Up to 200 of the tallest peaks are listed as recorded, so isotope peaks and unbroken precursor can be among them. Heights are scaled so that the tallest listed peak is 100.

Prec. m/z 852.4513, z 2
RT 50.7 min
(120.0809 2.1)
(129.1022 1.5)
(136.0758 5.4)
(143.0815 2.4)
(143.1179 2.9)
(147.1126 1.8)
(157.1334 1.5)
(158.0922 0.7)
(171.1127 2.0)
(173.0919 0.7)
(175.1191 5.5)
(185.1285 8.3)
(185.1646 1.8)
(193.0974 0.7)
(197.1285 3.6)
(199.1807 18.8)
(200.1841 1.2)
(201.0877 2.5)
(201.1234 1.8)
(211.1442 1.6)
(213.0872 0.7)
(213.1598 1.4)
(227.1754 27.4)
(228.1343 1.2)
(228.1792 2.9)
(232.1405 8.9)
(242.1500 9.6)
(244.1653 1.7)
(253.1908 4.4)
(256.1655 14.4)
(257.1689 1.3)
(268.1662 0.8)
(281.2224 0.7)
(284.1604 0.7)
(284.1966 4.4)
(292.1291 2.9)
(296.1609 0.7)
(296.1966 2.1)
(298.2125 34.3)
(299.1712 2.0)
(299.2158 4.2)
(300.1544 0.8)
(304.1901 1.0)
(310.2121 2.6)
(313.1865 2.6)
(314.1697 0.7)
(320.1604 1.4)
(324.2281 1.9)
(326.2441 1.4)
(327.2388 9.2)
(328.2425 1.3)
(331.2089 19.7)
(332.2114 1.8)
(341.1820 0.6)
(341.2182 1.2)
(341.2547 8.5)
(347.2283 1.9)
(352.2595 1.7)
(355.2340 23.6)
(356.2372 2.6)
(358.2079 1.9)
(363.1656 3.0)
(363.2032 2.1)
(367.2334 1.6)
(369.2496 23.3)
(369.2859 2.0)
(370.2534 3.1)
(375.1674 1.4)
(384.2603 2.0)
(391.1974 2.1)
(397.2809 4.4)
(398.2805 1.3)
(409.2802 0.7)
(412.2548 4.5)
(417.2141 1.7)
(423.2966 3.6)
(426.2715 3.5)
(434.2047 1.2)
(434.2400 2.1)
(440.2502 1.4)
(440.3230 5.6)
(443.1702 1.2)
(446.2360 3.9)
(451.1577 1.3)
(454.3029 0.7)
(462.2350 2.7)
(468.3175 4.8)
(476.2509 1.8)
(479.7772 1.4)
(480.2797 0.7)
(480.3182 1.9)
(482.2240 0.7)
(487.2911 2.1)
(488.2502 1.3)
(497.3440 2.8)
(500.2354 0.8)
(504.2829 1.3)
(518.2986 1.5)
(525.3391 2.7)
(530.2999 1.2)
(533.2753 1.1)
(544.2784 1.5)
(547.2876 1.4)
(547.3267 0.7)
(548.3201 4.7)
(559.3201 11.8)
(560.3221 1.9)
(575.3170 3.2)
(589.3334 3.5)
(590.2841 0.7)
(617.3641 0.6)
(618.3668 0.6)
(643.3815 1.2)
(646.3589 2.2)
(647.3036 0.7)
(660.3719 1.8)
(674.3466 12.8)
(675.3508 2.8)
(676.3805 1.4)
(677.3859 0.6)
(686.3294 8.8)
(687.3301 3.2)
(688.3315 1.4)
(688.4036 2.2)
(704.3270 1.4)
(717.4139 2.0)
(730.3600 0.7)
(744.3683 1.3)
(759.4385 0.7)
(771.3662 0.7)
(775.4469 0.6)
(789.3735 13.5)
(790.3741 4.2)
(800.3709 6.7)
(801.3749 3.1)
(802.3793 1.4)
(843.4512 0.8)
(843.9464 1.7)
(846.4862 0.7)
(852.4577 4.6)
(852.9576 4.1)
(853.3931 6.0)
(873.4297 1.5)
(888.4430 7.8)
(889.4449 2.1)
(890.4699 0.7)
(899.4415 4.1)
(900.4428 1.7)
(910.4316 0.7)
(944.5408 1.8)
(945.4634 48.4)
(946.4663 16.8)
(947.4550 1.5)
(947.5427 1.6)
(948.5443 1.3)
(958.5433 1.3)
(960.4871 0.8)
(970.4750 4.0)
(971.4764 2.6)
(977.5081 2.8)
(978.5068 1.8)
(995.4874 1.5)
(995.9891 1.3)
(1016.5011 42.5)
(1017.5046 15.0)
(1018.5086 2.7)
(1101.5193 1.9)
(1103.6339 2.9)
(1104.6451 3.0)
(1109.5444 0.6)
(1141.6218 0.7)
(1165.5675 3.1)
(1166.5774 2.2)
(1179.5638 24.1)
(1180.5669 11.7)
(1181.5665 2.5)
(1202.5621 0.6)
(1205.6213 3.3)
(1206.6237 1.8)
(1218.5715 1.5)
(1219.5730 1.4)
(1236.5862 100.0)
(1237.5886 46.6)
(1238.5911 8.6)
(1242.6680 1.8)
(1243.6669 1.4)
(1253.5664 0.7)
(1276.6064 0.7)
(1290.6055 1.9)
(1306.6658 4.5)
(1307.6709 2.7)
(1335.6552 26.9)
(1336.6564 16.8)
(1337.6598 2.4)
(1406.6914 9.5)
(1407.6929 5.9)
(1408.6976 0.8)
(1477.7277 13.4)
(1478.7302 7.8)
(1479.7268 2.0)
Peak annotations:
m/z 1236.5862: y12
m/z 945.4634: y9
m/z 1237.5886: y12 M+1
m/z 1016.5011: y10
m/z 298.2125: b3
m/z 227.1754: b2
m/z 1335.6552: y13
m/z 1179.5638: y11
m/z 355.2340: int LAAV
m/z 369.2496: b4
m/z 331.2089: y3
m/z 199.1807: a2
m/z 946.4663: y9 M+1
m/z 1336.6564: y13 M+1
m/z 1017.5046: y10 M+1
m/z 256.1655: int LAA
m/z 789.3735: y7
m/z 1477.7277: y15
m/z 674.3466: y6
m/z 559.3201: y5
m/z 1180.5669: y11 M+1
m/z 242.1500: int AAV
m/z 1406.6914: y14
m/z 232.1405: y2
m/z 1238.5911: y12 M+2
m/z 341.2547: a4
m/z 185.1285: int LA
m/z 1478.7302: y15 M+1
m/z 888.4430: y8
m/z 1407.6929: y14 M+1
m/z 440.3230: a5
m/z 175.1191: y1
m/z 136.0758: Imm-Y
m/z 468.3175: b5
m/z 852.4577: precursor++
m/z 790.3741: y7 M+1
m/z 299.2158: b3 M+1
m/z 852.9576: precursor++ M+1
m/z 446.2360: y4
m/z 370.2534: b4 M+1
m/z 228.1792: b2 M+1
m/z 292.1291: int GYA
m/z 143.1179: int AV-CO
m/z 675.3508: y6 M+1
m/z 497.3440: a6
m/z 1018.5086: y10 M+2
m/z 525.3391: b6
m/z 356.2372: int LAAV M+1
m/z 1181.5665: y11 M+2
m/z 143.0815: int AA
m/z 1337.6598: y13 M+2
m/z 688.4036: b7
m/z 889.4449: y8 M+1
m/z 391.1974: int AVGY
m/z 1479.7268: y15 M+2
m/z 171.1127: int AV
m/z 299.1712: int AAVG
m/z 560.3221: y5 M+1
m/z 332.2114: y3 M+1
m/z 843.9464: precursor-NH3++
m/z 1218.5715: y12-H2O
m/z 157.1334: int LA-CO
m/z 1219.5730: y12-H2O M+1
m/z 320.1604: int VGY
m/z 257.1689: int LAA M+1
m/z 200.1841: a2 M+1
m/z 228.1343: int AVG
m/z 500.2354: y10-NH3++
m/z 843.4512: precursor-H2O++
m/z 1408.6976: y14 M+2
m/z 759.4385: b8
m/z 771.3662: y7-H2O
m/z 590.2841: y11++
m/z 158.0922: y1-NH3
m/z 730.3600: y15-H2O++
ID: ILAAVGYAGVDDLDVGR
How sure: near certain
Elemental formula: C75H122N20O25
Error: -0.6 ppm
Matched intensity: 75%
Cleavages seen: 15 of 16
Protein: Arginine biosynthesis bifunctional protein ArgJ (argJ, Q0K6N4)
Organism: Cupriavidus necator
Observed mass: 1702.888 Da
Stretches of unproven order: none

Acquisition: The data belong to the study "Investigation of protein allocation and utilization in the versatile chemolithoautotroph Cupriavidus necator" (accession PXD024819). Sampled organism(s): Cupriavidus necator H16. Conditions of this sample: strain: H16 (DSM 428); genome: GCA_000009285.2; material: whole cells; setting: chemostat steady state; medium: minimal medium, ammonium limitation (fructose carbon source); dilution rate: 0.20 per hour. The peptides result from digestion with trypsin. The peptide ions were fragmented by HCD; the mass spectrometer was Q Exactive HF.